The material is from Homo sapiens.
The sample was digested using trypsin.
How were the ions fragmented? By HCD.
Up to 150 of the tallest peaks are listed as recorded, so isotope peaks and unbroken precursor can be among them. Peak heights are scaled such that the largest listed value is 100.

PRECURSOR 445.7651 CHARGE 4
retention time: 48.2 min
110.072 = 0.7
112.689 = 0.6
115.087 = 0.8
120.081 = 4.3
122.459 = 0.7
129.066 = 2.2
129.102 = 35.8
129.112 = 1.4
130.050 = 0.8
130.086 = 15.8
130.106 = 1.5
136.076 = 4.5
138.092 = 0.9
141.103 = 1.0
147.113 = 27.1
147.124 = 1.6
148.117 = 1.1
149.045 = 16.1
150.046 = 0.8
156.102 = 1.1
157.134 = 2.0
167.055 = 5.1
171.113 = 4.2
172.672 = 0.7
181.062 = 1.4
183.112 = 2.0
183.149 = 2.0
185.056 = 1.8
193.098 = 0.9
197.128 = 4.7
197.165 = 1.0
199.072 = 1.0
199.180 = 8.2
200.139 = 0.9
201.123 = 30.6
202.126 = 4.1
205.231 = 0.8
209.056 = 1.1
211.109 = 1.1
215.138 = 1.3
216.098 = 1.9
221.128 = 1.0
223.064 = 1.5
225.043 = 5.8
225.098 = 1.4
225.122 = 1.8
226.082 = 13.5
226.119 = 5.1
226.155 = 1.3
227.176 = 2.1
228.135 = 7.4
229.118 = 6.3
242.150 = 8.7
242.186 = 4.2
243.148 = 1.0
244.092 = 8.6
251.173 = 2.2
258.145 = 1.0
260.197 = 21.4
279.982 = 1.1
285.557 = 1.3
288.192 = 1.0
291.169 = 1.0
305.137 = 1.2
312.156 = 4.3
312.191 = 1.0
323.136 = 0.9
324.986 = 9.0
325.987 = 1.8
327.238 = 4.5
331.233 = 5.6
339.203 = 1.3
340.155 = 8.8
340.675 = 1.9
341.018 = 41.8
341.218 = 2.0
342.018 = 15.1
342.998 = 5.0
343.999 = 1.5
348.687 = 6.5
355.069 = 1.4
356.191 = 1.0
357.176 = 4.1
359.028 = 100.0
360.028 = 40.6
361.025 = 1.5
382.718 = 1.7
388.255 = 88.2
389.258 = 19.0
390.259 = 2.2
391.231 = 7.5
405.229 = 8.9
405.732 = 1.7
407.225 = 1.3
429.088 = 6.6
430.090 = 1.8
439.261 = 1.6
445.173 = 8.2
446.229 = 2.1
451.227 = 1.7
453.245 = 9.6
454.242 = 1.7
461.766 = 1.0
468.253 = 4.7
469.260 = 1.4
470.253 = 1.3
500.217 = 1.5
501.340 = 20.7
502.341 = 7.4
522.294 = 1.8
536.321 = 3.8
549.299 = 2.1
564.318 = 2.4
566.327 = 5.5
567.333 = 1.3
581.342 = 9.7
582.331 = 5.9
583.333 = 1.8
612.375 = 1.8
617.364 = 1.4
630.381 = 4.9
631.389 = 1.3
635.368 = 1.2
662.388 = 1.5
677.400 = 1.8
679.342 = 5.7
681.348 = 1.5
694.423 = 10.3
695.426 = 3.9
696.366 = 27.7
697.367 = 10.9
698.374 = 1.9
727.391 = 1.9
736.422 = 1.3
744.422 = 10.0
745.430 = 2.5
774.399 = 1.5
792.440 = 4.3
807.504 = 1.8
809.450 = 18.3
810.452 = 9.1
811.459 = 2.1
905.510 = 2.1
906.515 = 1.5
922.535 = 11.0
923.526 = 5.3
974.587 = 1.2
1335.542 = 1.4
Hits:
1) DLKPQNLLINELGAIK selected as M+1	probable, 90%
Modified residues: none
Theoretical neutral mass: 1778.0302 Da
Intensity explained: 55%
Backbone bonds with an ion: 11 of 15
Residues the ladder does not order: D1-L2, K3-N6
Identified fragments: 129.07 int GA; 129.10 y1-H2O; 130.09 y1-NH3; 147.11 y1; 148.12 y1 13C; 171.11 int LG; 199.18 int LL-CO; 200.14 int NL-CO; 201.12 a2; 202.13 a2 13C; 211.11 b2-H2O; 216.10 int NE-CO; 226.08 int NE-H2O; 226.12 int PQ; 226.16 int KP; 227.18 int LL; 228.14 int NL; 229.12 b2; 242.15 int LGA; 242.19 y2-H2O; 244.09 int NE; 251.17 y5 2+; 260.20 y2; 331.23 y3; 339.20 b3-H2O; 341.22 int NLL; 348.69 b6 2+; 356.19 int QNL; 357.18 int INE; 388.26 y4; 389.26 y4 13C; 390.26 y4 13C2; 405.23 b7 2+; 405.73 b7 2+ 13C; 453.25 int PQNL; 461.77 b8 2+; 468.25 int KPQN; 469.26 int KPQN 13C; 501.34 y5; 502.34 y5 13C; 564.32 b5-H2O; 566.33 b10-H2O 2+; 612.38 y6-H2O; 630.38 y6; 631.39 y6 13C; 679.34 b6-NH3; 696.37 b6; 697.37 b6 13C; 698.37 b6 13C2; 727.39 y7-NH3; 744.42 y7; 745.43 y7 13C; 809.45 b7; 810.45 b7 13C; 811.46 b7 13C2; 905.51 b8-NH3; 906.52 b8-NH3 13C; 922.54 b8